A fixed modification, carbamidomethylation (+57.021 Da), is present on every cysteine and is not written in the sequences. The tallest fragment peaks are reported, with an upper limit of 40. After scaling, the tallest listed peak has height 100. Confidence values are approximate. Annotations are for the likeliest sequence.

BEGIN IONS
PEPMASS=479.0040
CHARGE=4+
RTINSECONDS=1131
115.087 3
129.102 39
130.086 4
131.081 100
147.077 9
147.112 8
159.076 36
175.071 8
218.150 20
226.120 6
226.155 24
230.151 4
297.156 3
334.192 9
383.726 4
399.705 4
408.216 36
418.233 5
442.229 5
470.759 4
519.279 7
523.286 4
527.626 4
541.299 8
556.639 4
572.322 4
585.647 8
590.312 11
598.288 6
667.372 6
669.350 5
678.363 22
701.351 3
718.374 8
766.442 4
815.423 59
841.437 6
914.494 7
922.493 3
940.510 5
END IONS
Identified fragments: y1-18 at 129.10, y1-17 at 130.09, a2 at 131.08, int(SS-28) at 147.08, y1 at 147.11, b2 at 159.08, int(SS) at 175.07, y2 at 218.15, int(PQ) at 226.12, int(PK) at 226.16, int(TK) at 230.15, int(PQA) at 297.16, y8-17^2+ at 399.71, y8^2+ at 408.22, y4 at 418.23, int(KPDT) at 442.23, y5 at 519.28, y15^3+ at 527.63, int(PDTKV) at 541.30, y16^3+ at 556.64, y11^2+ at 572.32, y17^3+ at 585.65, y6 at 590.31, y13-18^2+ at 669.35, y13^2+ at 678.36, y7-17 at 701.35, y7 at 718.37, y8 at 815.42, y9 at 914.49
Likeliest peptide: SASSPKPDTKVPQATAEAK
How sure: high, 99%
Lower-ranked matches: none found
Molecular formula: C81H137N23O30
Calculated monoisotopic mass: 1911.9902 Da
Precursor mass error: -1.7 ppm
Bond coverage: 13 of 18
Organism: Mus musculus
Observed mass: 1911.987 Da

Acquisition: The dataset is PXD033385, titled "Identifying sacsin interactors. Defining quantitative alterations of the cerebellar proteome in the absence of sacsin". Species in the dataset: Homo sapiens and Mus musculus. Sample conditions: strain: C57BL/6; material: cerebellum; genotype: wild type; extract: whole tissue lysate (8 M urea); method: Orbitrap Exploris 480. Proteolysis was carried out with trypsin. Which fragmentation method? HCD.